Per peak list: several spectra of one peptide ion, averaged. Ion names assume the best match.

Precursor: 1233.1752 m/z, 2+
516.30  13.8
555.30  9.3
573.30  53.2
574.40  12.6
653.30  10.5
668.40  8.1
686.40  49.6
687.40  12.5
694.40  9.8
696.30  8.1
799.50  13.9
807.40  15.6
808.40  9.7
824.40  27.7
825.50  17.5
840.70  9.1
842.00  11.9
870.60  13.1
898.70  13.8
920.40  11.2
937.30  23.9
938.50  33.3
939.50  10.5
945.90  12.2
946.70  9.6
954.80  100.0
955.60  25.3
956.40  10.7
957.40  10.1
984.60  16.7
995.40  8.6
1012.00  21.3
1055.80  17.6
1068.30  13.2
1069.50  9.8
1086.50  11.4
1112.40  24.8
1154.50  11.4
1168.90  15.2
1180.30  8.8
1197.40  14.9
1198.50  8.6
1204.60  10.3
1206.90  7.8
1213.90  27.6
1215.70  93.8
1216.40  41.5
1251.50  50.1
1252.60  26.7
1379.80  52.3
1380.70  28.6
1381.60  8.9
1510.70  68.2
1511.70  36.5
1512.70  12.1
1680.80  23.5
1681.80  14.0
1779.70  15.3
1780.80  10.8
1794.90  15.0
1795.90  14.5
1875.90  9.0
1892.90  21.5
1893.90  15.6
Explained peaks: 516.30 [y(6)] | 555.30 [y(7)-H2O] | 573.30 [y(7)] | 574.40 [y(7) isotope] | 653.30 [b(6)-H2O] | 668.40 [y(8)-H2O] | 686.40 [y(8)] | 687.40 [y(8) isotope] | 799.50 [y(9)] | 824.40 [b(8)-H2O] | 870.60 [y(10)] | 937.30 [b(9)-H2O] | 938.50 [b(9)-NH3] | 939.50 [b(9)-NH3 isotope] | 954.80 [y(20)++] | 984.60 [y(11)] | 1012.00 [y(21)++] | 1055.80 [y(22)++] | 1086.50 [b(10)] | 1112.40 [y(23)++] | 1154.50 [y(13)] | 1168.90 [y(24)++] | 1251.50 [y(14)] | 1252.60 [y(14) isotope] | 1379.80 [y(15)] | 1380.70 [y(15) isotope] | 1510.70 [y(16)] | 1511.70 [y(16) isotope] | 1680.80 [y(18)] | 1681.80 [y(18) isotope] | 1794.90 [y(19)] | 1795.90 [y(19) isotope] | 1875.90 [b(18)-NH3] | 1892.90 [b(18)] | 1893.90 [b(18) isotope]
Peptide matches:
1) EILSDINGIMKPGLNAILGPTGGGK: very strong
Modified residues: none
Elemental formula: C108H185N29O34S
Bonds covered: 17 of 24
Order not fixed by the main ion series: G8-I9, G13-L14, P20-K25

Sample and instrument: Taxonomy: Rattus norvegicus. MS2 fragmentation method: CID. Low-resolution MS/MS; allow 0.5 m/z on fragment masses.